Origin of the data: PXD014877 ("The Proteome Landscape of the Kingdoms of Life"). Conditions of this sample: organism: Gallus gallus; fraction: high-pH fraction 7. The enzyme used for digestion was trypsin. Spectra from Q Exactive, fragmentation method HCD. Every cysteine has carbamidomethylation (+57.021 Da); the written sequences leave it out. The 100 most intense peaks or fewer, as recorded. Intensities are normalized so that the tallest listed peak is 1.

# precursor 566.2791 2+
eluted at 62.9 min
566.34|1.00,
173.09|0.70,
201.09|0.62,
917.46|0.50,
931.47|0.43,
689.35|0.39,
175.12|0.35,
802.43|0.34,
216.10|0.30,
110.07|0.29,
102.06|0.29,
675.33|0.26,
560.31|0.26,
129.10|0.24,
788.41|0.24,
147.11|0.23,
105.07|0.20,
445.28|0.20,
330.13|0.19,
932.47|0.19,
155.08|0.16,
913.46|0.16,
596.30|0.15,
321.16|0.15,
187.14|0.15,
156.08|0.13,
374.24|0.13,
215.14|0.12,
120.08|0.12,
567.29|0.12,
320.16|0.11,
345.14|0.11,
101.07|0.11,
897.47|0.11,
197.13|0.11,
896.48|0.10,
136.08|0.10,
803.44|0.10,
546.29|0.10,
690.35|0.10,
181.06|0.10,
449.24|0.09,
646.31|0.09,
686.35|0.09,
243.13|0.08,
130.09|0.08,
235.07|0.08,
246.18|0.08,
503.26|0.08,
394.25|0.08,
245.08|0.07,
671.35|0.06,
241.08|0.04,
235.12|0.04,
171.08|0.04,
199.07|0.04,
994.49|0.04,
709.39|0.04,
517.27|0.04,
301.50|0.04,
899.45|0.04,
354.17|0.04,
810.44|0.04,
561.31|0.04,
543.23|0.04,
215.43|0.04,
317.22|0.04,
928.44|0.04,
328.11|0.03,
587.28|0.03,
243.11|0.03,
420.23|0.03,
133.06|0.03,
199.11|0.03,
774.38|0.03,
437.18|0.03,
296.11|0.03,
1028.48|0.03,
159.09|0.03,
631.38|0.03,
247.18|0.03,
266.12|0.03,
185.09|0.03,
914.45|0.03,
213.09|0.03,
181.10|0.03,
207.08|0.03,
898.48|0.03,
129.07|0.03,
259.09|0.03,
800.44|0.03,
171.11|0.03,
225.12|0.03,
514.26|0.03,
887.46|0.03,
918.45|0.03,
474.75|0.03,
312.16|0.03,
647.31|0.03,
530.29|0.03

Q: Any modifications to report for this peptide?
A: The answer is no.

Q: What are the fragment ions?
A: 147.11 is y1 +K; 317.22 is y3 +GL; 374.24 is y4 +G; 445.28 is y5 +A; 560.31 is y6 +D; 689.35 is y7 +E; 802.43 is y8 +L; 931.47 is y9 +E; 201.09 is b2 +AE; 330.13 is b3 +E; 129.10 is y1-H2O; 130.09 is y1-NH3; 913.46 is y9-H2O; 173.09 is a2; 102.06 is imm. E; 690.35 is y7 13C; 803.44 is y8 13C; 932.47 is y9 13C

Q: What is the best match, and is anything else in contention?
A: AEELEDAGGLK [very high, 99%]

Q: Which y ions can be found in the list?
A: y1, y3, y4, y5, y6, y7, y8 and y9.

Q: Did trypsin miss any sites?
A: No, none.

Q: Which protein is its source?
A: GTPase IMAP family member 8 (GIMAP8, A0A8V1ADB3, Gallus gallus), residues 450 to 460.

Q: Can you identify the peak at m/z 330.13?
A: mz=330.13; ion=b3; description=the first 3 residues (AEE), charge 1+